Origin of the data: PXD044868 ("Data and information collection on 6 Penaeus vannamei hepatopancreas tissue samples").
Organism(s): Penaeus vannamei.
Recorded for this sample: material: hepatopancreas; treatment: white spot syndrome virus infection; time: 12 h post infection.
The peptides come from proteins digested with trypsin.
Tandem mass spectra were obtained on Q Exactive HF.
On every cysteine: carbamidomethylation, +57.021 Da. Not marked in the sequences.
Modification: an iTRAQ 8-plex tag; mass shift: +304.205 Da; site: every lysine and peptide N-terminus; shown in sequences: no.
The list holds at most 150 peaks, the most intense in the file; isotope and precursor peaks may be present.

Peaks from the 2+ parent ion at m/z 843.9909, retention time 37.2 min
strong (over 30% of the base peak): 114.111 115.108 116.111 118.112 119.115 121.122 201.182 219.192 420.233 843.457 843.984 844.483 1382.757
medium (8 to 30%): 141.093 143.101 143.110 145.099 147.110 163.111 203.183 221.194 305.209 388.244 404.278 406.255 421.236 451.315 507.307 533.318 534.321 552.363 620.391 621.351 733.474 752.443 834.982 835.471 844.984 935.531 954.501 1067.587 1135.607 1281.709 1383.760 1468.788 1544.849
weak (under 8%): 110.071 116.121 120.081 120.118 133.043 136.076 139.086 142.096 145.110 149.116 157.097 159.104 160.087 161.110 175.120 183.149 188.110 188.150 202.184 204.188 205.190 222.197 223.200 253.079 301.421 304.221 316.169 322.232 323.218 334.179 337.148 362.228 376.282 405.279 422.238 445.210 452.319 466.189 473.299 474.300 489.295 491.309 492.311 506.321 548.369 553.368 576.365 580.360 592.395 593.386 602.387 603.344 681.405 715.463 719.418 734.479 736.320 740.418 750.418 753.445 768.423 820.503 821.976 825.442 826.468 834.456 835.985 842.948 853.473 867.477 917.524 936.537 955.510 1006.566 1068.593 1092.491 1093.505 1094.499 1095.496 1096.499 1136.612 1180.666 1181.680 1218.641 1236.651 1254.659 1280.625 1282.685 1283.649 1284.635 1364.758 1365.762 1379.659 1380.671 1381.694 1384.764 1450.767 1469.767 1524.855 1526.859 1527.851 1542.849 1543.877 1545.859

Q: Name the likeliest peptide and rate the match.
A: TTLISDAETK (prob. 0.99)

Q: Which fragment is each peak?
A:
114.111 reporter
115.108 reporter
116.111 reporter
116.121 reporter
118.112 reporter
119.115 reporter
120.118 reporter
121.122 reporter
305.209 whole tag
406.255 b1
451.315 y1
452.319 y1 iso1
489.295 b2-18
507.307 b2
552.363 y2
553.368 y2 iso1
592.395 a3
620.391 b3
681.405 y3
715.463 b4-18
733.474 b4
734.479 b4 iso1
752.443 y4
753.445 y4 iso1
820.503 b5
834.982 precursor-18^2+
835.471 precursor-17^2+
843.984 precursor^2+
844.483 precursor^2+ iso1
844.984 precursor^2+ iso2
867.477 y5
917.524 b6-18
935.531 b6
936.537 b6 iso1
954.501 y6
955.510 y6 iso1
1006.566 b7
1067.587 y7
1068.593 y7 iso1
1135.607 b8
1136.612 b8 iso1
1180.666 y8
1181.680 y8 iso1
1218.641 b9-18
1236.651 b9
1281.709 y9